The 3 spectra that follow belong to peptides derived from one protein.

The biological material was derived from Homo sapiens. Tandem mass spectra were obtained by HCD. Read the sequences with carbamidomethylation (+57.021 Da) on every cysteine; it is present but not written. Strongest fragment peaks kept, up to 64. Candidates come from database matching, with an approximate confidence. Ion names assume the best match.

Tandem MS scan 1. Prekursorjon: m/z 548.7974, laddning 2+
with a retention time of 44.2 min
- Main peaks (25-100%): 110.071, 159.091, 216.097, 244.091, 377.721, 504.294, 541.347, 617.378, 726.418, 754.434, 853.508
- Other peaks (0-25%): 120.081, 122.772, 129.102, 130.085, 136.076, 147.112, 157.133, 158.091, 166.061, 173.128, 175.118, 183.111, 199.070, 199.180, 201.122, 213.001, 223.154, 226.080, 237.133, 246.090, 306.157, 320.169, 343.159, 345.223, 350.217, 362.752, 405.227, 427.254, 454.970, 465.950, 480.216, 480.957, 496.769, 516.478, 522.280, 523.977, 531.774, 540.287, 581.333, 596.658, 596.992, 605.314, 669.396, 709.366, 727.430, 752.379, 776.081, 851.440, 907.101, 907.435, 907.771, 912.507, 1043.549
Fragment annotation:
mz,ion
175.118,y1+ +R
306.157,y2+ +M
405.227,y3+ +V
504.294,y4+ +V
617.378,y5+ +L
754.434,y6+ +H
377.721,y6++
853.508,y7+ +V
427.254,y7++
244.091,b2+ +NE
343.159,b3+ +V
480.216,b4+ +H
158.091,y1-NH3+
226.080,b2-H2O+
216.097,a2+
540.287,prec-NH3++
237.133,int VH
350.217,int VHL
110.071,imm H
Sequences that fit:
#1 NEVHLVVMR 0.99

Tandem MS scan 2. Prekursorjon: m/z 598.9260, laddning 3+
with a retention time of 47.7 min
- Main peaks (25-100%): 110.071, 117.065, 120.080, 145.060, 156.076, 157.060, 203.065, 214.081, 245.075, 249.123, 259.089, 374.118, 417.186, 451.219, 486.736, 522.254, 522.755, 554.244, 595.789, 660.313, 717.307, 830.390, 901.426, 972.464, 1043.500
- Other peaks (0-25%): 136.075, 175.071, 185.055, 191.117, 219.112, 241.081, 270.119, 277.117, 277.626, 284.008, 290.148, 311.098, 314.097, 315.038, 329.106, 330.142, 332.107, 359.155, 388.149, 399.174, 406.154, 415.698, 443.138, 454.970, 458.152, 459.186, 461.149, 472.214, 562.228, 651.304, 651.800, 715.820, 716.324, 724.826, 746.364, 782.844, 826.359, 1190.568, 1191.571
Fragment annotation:
mz,ion
156.076,y1+ +H
270.119,y2+ +N
417.186,y3+ +F
554.244,y4+ +H
277.626,y4++
717.307,y5+ +Y
359.155,y5++
830.390,y6+ +L
415.698,y6++
901.426,y7+ +A
451.219,y7++
972.464,y8+ +A
486.736,y8++
1043.500,y9+ +A
522.254,y9++
1190.568,y10+ +F
595.789,y10++
660.313,y11++ +E
724.826,y12++ +E
145.060,b2+ +GS
399.174,y3-H2O+
651.304,y11-H2O++
651.800,y11-NH3++
715.820,y12-H2O++
716.324,y12-NH3++
214.081,b3-H2O+
329.106,b4-H2O+
458.152,b5-H2O+
117.065,a2+
157.060,int SS-H2O
175.071,int SS
185.055,int SD-H2O
191.117,int FA-CO
203.065,int SD
219.112,int FA
241.081,int EE-H2O
245.075,int DE
249.123,int EF-CO
259.089,int EE
277.117,int EF
290.148,int FAA
314.097,int SDE-H2O
332.107,int SDE
374.118,int DEE
461.149,int SDEE
110.071,imm H
120.080,imm F
136.075,imm Y
522.755,y9++ iso1
1191.571,y10+ iso1
Sequences that fit:
#1 GSSDEEFAAALYHFNH 0.99

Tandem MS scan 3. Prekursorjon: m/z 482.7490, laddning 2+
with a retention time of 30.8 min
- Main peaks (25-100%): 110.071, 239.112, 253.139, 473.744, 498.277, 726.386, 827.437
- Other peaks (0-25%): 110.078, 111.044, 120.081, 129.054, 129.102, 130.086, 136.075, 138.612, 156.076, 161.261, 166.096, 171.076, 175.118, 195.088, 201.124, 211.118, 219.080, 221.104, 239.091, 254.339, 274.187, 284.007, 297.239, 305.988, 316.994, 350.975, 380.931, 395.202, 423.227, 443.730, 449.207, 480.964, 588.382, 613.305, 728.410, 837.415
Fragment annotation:
mz,ion
175.118,y1+ +R
274.187,y2+ +V
498.277,y4+ +SH
613.305,y5+ +D
726.386,y6+ +L
827.437,y7+ +T
239.112,b2+ +HT
221.104,b2-H2O+
449.207,b4-H2O+
211.118,a2+
473.744,prec-H2O++
110.071,imm H
Sequences that fit:
#1 HTLDSHVR 0.99

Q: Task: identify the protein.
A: E3 ubiquitin-protein ligase UBR4 (UBR4, Q5T4S7).